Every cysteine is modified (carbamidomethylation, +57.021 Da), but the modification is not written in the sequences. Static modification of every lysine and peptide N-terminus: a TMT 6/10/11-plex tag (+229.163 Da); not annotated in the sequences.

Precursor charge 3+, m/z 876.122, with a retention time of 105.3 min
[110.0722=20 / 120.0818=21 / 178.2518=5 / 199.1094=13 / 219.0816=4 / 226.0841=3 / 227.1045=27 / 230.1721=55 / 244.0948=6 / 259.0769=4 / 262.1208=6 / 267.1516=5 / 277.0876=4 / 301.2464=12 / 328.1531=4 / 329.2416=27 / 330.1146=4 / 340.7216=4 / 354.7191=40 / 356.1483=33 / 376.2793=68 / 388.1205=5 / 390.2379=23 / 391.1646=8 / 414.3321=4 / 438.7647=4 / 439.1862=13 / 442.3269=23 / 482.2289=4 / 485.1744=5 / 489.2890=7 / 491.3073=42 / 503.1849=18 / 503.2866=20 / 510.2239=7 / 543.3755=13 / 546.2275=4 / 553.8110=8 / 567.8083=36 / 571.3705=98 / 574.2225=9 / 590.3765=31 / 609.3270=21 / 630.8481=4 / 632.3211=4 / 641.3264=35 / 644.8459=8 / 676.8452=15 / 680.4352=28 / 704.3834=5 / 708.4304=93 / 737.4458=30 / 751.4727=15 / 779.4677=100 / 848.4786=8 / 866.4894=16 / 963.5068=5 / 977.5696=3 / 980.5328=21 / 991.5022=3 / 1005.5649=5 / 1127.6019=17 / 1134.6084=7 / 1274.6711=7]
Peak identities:
376.2793	y1 +K
491.3073	y2 +D
590.3765	y3 +V
737.4458	y4 +F
866.4894	y5 +E
980.5328	y6 +N
1127.6019	y7 +F
1274.6711	y8 +F
329.2416	b1 +V
442.3269	b2 +L
571.3705	b3 +E
708.4304	b4 +H
354.7191	b4^2
779.4677	b5 +A
390.2379	b5^2
438.7647	b6^2 +P
1005.5649	b7 +E
503.2866	b7^2
1134.6084	b8 +E
567.8083	b8^2
641.3264	b9^2 +M[Oxidation]
676.8452	b10^2 +A
848.4786	y5-H2O
963.5068	y6-NH3
632.3211	b9-H2O^2
301.2464	a1
414.3321	a2
543.3755	a3
680.4352	a4
751.4727	a5
977.5696	a7
199.1094	int. PE-CO
219.0816	int. M[Oxidation]A
226.0841	int. NE-H2O
227.1045	int. PE
244.0948	int. NE
259.0769	int. EM[Oxidation]-H2O
262.1208	int. FN
277.0876	int. EM[Oxidation]
356.1483	int. PEE
391.1646	int. FNE
503.1849	int. PEEM[Oxidation]
574.2225	int. PEEM[Oxidation]A
110.0722	imm H
120.0818	imm F
230.1721	whole tag
Best candidate: VLEHAPEEM[Oxidation]AFFNEFVDK
Confidence in the match: very strong, 99%
Molecular formula: C115[13C]8H182N24[15N]2O35S
Intensity explained: 90%
Backbone bonds with an ion: 17 of 17
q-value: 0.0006
Protein match: Asparagine--tRNA ligase (asnS, Q24MK1)
Protein positions: 274-291
Precursor neutral mass: 2625.344 Da
Peptide ends: one end was not made by the enzyme

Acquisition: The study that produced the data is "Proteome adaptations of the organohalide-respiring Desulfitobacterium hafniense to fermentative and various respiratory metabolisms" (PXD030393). The specimen is from Desulfitobacterium hafniense DCB-2. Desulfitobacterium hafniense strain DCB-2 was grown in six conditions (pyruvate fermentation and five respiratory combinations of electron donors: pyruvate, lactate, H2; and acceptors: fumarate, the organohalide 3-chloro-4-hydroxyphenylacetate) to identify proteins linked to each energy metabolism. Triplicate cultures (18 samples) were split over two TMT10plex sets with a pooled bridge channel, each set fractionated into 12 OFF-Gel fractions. Protease used: trypsin. Tandem mass spectra were obtained on Orbitrap Fusion Lumos by means of HCD fragmentation.